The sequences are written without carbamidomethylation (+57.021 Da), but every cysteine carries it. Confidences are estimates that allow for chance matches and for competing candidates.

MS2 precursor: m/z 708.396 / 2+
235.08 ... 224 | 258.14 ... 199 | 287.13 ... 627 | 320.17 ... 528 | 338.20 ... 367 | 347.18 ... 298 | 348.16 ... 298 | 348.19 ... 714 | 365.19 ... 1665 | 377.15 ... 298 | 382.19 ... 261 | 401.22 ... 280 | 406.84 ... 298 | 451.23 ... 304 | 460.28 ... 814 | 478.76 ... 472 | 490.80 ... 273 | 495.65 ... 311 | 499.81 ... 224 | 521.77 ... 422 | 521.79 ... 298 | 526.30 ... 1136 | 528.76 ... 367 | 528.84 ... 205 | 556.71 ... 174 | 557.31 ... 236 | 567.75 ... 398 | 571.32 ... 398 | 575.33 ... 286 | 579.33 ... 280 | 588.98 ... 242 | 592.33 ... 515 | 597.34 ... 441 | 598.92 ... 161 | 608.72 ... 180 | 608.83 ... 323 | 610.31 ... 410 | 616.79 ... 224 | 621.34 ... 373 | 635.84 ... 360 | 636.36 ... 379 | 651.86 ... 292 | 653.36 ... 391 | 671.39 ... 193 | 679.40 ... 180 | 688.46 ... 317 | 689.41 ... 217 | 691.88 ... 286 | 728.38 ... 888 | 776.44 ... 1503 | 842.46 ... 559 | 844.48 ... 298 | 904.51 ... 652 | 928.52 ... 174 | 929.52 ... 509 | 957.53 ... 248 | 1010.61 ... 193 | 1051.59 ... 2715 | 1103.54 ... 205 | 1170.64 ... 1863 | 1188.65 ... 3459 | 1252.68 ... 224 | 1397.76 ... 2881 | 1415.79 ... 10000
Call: LNHPLLMHIAEK
Confidence in the match: near certain
Modified residues: none
Chemical formula: C64H106N18O16S
Explained intensity: 60%
Backbone bonds with an ion: 7 of 11
From protein: Carboxymethylenebutenolidase (CCNA_03874, A0A0H3CEA0)
Location: 157-168
Organism: Caulobacter vibrioides
Observed mass: 1414.777 Da
Assignments:
ion	m/z
p	1415.79
y(10)	1188.65
y(9)	1051.59
y(10)-18	1170.64
b(3)	365.19
y(9)(2+)	526.30
y(6)	728.38
y(4)	460.28
int(PLLMH)	592.33
b(8)(2+)	478.76
y(5)	597.34
int(HIAE)	451.23
b(3)-18	347.18
b(3)-17	348.16
y(11)(2+)	651.86
b(5)	575.33
b(7)-18(2+)	401.22
y(5)-18	579.33
int(LMH)	382.19
b(5)-18	557.31
y(2)-18	258.14
b(6)-17	671.39

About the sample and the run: Species sampled: Caulobacter vibrioides NA1000. Sample conditions: strain: NA1000; medium: PYE. For digestion, trypsin was used. Note that the instrument was timsTOF Pro.